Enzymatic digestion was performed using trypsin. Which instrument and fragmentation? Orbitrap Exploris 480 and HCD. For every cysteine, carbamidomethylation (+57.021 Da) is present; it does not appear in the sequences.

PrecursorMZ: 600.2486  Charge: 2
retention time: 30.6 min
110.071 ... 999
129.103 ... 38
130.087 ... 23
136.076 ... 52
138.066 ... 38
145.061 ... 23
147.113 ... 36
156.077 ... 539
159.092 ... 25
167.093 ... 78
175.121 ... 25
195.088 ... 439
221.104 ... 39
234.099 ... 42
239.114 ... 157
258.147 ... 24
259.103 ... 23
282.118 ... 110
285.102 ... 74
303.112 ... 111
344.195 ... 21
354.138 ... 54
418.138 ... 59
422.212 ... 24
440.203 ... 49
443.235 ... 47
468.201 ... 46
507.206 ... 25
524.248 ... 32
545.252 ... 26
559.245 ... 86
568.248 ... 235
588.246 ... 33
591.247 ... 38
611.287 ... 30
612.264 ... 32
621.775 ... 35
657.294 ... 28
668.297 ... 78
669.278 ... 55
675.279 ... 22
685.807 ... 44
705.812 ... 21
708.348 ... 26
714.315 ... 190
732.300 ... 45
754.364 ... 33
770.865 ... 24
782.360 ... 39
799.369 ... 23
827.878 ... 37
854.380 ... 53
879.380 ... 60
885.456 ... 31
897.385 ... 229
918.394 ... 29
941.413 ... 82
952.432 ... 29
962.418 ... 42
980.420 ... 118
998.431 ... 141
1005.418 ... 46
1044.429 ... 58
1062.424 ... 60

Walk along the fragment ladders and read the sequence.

A precursor at m/z 600.2486 with charge 2+ means a neutral mass of 1198.483 Da.

We read the y series from the C-terminus, starting from water plus a proton (19.018):
y1 156.077: +137.059 = H
y2 303.112: +147.035 = M(+15.99)
y3 418.138: +115.026 = D
y5 588.246: +170.108 = possibly A + V, or G + L/I (order not shown)
y6 675.279: +87.033 = S
y7 732.300: +57.021 = G
y8 918.394: +186.094 = W
y9 1005.418: +87.024 = S
y10 1062.424: +57.006 = G
MH+ minus the last y ion: 137.07 = H

The b series goes from the N-terminus, and its starting value is a proton (1.007):
b2 195.088: +194.081 = possibly G + H (order not shown)
b3 282.118: +87.030 = S
b4 468.201: +186.083 = W
b6 612.264: +144.063 = possibly G + S (order not shown)
b7 669.278: +57.014 = G
b8 782.360: +113.082 = L/I
b9 897.385: +115.025 = D
b10 1044.429: +147.044 = M(+15.99)
What is left from the last b ion to MH+ less water: 137.05 = H

Sequence matched: HGSWGSGLDM(+15.99)H (theoretical mass 1198.483 Da). The masses do not tell L from I, so that choice is not read from the ladders.

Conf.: 0.99
Explained peaks: 110.071 [immonium H] | 138.066 [y1-H2O] | 145.061 [int. GS] | 156.077 [y1] | 159.092 [immonium W] | 167.093 [a2] | 195.088 [b2] | 239.114 [y2-CH4SO] | 258.147 [int. SGL] | 282.118 [b3] | 285.102 [y2-H2O] | 303.112 [y2] | 418.138 [y3] | 440.203 [a4] | 468.201 [b4] | 507.206 [b5-H2O] | 524.248 [y5-CH4SO] | 568.248 [precursor-CH4SO²⁺] | 588.246 [y5] | 591.247 [precursor-H2O²⁺] | 612.264 [b6] | 668.297 [y7-CH4SO] | 669.278 [b7] | 675.279 [y6] | 732.300 [y7] | 754.364 [a8] | 782.360 [b8] | 854.380 [y8-CH4SO] | 879.380 [b9-H2O] | 897.385 [b9] | 918.394 [y8] | 941.413 [y9-CH4SO] | 980.420 [b10-CH4SO] | 998.431 [y10-CH4SO] | 1005.418 [y9] | 1044.429 [b10] | 1062.424 [y10]